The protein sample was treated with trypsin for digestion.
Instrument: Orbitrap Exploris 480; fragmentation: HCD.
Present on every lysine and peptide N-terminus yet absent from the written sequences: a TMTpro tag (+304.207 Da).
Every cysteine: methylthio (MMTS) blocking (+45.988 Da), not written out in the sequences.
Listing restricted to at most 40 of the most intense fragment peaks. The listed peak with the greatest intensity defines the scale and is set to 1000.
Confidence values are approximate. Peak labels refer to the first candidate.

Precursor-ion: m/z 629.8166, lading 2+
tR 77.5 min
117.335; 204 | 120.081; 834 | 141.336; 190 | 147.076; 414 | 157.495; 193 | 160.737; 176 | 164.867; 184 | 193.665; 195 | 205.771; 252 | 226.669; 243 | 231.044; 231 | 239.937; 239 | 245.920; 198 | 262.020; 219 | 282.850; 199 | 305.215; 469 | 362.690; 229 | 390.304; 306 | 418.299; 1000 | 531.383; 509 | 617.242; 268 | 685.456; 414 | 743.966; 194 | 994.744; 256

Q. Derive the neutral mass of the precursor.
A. Neutral mass = 2 × (m/z − 1.00728) = 1257.619 Da.

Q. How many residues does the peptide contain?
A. Residue count: 8.

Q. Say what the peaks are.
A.
147.076: y1 +Q
418.299: b1 +I
531.383: b2 +I
685.456: b4 +PG
390.304: a1
120.081: Imm-F
305.215: tag ion

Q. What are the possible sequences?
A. {"IIPGFMCQ": "strong"}

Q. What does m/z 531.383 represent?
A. m/z 531.383 is b2: the first 2 residues (II), charge 1+.

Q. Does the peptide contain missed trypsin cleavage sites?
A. Zero missed sites.